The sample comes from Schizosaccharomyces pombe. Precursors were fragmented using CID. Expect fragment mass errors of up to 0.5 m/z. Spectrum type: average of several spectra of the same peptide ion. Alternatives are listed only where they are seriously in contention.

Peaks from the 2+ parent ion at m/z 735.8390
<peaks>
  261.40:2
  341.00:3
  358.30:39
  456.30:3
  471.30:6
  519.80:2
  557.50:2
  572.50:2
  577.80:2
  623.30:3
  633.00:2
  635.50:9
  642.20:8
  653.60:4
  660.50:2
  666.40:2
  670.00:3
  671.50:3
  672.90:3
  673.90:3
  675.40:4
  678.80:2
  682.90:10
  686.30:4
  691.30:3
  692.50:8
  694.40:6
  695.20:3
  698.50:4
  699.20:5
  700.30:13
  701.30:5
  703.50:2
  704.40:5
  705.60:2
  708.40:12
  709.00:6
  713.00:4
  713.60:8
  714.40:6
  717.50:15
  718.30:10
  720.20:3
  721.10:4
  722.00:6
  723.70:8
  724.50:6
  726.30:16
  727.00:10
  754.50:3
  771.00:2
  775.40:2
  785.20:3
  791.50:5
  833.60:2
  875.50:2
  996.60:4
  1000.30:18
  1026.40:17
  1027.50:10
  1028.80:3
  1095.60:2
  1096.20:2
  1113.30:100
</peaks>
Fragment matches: y3 = 358.30, y4 = 471.30, y6 = 698.50, b6 = 686.30, b9 = 1000.30, b10 = 1113.30, precursor-H2O++ = 727.00
ID: Q[Gln->pyro-Glu]SENDESNLIPNK (98%)
Calculated mass: 1469.6634 Da | Bond coverage: 4 of 12 | Source protein: ATP-dependent RNA helicase dbp5 (dbp5, Q09747) | Protein's organism: Schizosaccharomyces pombe | Residues whose order the peaks leave open: Q1-E6, N8-L9, P11-K13